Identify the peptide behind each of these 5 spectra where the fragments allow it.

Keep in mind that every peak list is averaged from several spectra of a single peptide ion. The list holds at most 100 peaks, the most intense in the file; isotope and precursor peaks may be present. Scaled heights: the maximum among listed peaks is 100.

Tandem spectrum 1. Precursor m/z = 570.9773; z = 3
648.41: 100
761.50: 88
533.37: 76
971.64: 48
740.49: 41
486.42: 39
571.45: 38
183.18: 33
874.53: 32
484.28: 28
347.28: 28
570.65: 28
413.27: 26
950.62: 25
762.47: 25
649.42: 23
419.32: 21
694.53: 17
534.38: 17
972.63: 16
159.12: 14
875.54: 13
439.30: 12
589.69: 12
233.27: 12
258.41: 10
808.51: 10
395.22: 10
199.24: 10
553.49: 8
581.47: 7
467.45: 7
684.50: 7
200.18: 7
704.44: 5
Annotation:
347.28 y3 +ATR
533.37 y4 +W
648.41 y5 +D
761.50 y6 +L
874.53 y7 +L
971.64 y8 +P
486.42 y8++
740.49 b7
419.32 b8++ +P
950.62 b9 +L
159.12 imm W
534.38 y4 M+1
649.42 y5 M+1
762.47 y6 M+1
875.54 y7 M+1
972.63 y8 M+1
Proposed sequence: KKPGEEAPLLDWATR
Match confidence: 0.90
Molecular formula: C77H123N21O23

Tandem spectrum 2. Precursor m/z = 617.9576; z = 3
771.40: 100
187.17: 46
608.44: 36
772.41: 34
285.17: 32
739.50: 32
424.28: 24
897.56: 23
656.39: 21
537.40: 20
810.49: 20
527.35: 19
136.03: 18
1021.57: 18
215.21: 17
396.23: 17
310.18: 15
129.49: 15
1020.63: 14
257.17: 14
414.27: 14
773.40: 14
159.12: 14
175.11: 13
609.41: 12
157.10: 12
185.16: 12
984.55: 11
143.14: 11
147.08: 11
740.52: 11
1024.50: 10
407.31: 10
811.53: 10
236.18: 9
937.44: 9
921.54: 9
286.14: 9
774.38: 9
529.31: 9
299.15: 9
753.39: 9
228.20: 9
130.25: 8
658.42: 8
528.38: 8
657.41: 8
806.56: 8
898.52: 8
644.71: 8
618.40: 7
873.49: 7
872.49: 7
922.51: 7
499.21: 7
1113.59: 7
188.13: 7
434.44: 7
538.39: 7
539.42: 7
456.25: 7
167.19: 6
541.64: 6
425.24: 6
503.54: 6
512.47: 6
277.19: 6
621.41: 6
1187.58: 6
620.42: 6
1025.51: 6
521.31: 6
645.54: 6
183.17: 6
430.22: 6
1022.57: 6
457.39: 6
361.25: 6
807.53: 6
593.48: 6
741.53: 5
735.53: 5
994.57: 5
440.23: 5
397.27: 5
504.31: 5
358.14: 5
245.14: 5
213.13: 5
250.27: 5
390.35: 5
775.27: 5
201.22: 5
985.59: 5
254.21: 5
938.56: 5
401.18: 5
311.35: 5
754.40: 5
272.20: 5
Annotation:
147.08 y1 +K
310.18 y2 +Y
424.28 y3 +N
537.40 y4 +I
608.44 y5 +A
739.50 y6 +M
810.49 y7 +A
897.56 y8 +S
984.55 y9 +S
285.17 b2 +HF
143.14 b2++
414.27 b3 +E
527.35 b4 +L
656.39 b5 +E
771.40 b6 +D
1113.59 b10
658.42 b12++ +MA
407.31 y3-NH3
396.23 b3-H2O
753.39 b6-H2O
937.44 b8-H2O
1024.50 b9-H2O
257.17 a2
136.03 imm Y
397.27 b3-H2O M+1
425.24 y3 M+1
528.38 b4 M+1
538.39 y4 M+1
609.41 y5 M+1
657.41 b5 M+1
740.52 y6 M+1
754.40 b6-H2O M+1
772.41 b6 M+1
811.53 y7 M+1
898.52 y8 M+1
938.56 b8-H2O M+1
985.59 y9 M+1
1025.51 b9-H2O M+1
Proposed sequence: HFELEDPSSAMAINYK
Match confidence: 0.99
Molecular formula: C82H122N20O27S

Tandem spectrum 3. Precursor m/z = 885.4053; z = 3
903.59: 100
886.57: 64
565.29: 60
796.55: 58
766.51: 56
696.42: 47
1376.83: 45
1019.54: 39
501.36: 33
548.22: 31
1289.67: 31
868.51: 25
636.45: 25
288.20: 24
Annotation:
501.36 y5
766.51 y8 +AHG
903.59 y9 +H
288.20 b3 +GDD
565.29 b5 +NY
796.55 b7 +C[+57.0215]A
548.22 b5-NH3
Proposed sequence: GDDNYC[+57.0215]AGIVLTSNGVDHAHGGAPTR
Match confidence: 0.60

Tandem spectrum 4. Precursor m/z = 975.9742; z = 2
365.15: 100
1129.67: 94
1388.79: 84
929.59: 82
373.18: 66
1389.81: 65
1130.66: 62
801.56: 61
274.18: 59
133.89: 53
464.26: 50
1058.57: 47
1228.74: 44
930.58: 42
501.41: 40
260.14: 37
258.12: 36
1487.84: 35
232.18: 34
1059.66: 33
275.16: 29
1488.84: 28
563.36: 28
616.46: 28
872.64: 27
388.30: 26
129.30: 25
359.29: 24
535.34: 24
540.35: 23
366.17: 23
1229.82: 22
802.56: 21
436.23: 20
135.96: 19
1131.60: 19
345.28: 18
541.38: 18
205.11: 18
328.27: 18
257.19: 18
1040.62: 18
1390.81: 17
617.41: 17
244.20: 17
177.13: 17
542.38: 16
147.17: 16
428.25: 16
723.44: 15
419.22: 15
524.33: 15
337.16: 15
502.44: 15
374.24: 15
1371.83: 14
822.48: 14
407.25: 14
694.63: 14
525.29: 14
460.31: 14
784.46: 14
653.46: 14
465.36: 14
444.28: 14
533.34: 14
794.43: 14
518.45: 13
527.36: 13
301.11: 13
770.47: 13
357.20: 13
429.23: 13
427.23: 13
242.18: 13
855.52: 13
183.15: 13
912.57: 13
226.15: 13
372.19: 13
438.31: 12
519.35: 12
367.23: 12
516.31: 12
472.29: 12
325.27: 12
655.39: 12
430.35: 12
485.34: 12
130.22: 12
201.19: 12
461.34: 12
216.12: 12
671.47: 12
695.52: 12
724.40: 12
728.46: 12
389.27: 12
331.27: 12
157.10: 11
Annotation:
147.17 y1 +K
388.30 y3 +LQ
501.41 y4 +L
616.46 y5 +D
801.56 y7 +GQ
872.64 y8 +A
929.59 y9 +G
1058.57 y10 +E
1129.67 y11 +A
1228.74 y12 +V
1388.79 y13 +C[+57.0215]
1487.84 y14 +V
205.11 b2 +GF
365.15 b3 +C[+57.0215]
464.26 b4 +V
563.36 b5 +V
723.44 b6 +C[+57.0215]
822.48 b7 +V
257.19 y2-H2O
784.46 y7-NH3
855.52 y8-NH3
912.57 y9-NH3
1040.62 y10-H2O
177.13 a2
337.16 a3
436.23 a4
535.34 a5
794.43 a7
366.17 b3 M+1
502.44 y4 M+1
802.56 y7 M+1
930.58 y9 M+1
1059.66 y10 M+1
1130.66 y11 M+1
1229.82 y12 M+1
1389.81 y13 M+1
1488.84 y14 M+1
Proposed sequence: GFC[+57.0215]VVC[+57.0215]VAEGAGQDLLQK
Match confidence: 0.99
Molecular formula: C83H135N23O27S2

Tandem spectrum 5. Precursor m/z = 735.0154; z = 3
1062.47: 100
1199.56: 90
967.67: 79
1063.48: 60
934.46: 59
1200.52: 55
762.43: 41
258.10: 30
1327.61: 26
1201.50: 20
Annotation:
762.43 y6
1062.47 y9 +EGN
1199.56 y10 +H
967.67 y16++
1327.61 y11 or b12
1063.48 y9 M+1
1200.52 y10 M+1
Proposed sequence: GPDWSGLYQHEGNFLAQQR
Match confidence: 0.90
Molecular formula: C98H139N29O30

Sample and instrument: The specimen is from Zea mays. Fragmentation technique: HCD. Fragment m/z values are accurate only to about 0.5.